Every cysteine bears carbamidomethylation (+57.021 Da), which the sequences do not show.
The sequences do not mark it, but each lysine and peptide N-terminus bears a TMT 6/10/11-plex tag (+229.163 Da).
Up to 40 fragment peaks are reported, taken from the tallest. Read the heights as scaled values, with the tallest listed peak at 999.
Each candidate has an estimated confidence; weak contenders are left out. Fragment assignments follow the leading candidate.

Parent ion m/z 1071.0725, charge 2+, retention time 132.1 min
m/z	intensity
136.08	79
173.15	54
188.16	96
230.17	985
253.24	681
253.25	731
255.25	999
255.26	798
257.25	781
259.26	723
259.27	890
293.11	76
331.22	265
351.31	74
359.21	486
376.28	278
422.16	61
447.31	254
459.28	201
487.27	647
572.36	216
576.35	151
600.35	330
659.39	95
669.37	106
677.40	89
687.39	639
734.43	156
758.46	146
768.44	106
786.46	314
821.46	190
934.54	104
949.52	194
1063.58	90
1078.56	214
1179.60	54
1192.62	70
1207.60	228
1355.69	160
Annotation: 376.28 -> y1, 447.31 -> y2, 576.35 -> y3, 677.40 -> y4, 734.43 -> y5, 821.46 -> y6, 934.54 -> y7, 1063.58 -> y8, 1192.62 -> y9, 1355.69 -> y10, 359.21 -> b1, 487.27 -> b2, 600.35 -> b3, 687.39 -> b4, 786.46 -> b5, 949.52 -> b6, 1078.56 -> b7, 1207.60 -> b8, 659.39 -> y4-H2O, 669.37 -> b4-H2O, 768.44 -> b5-H2O, 331.22 -> a1, 459.28 -> a2, 572.36 -> a3, 758.46 -> a5, 293.11 -> internal-YE, 422.16 -> internal-YEE, 136.08 -> imm. Y, 230.17 -> intact tag
Top hit: EQLSVYEELSGTEAK
Confidence in the match: very strong, 99%
PTMs: only the fixed ones | Elemental formula: C88[13C]8H155N19[15N]2O33 | Calculated mass: 2140.1305 Da | Mass error: -0.0 ppm | Intensity explained: 54% | Bond coverage: 14 of 14 | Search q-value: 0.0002 | Taxon: Mytilus galloprovincialis | Observed mass: 2140.130 Da

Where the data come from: Species: Mytilus galloprovincialis. Protease: trypsin. The data come from LTQ Orbitrap Elite.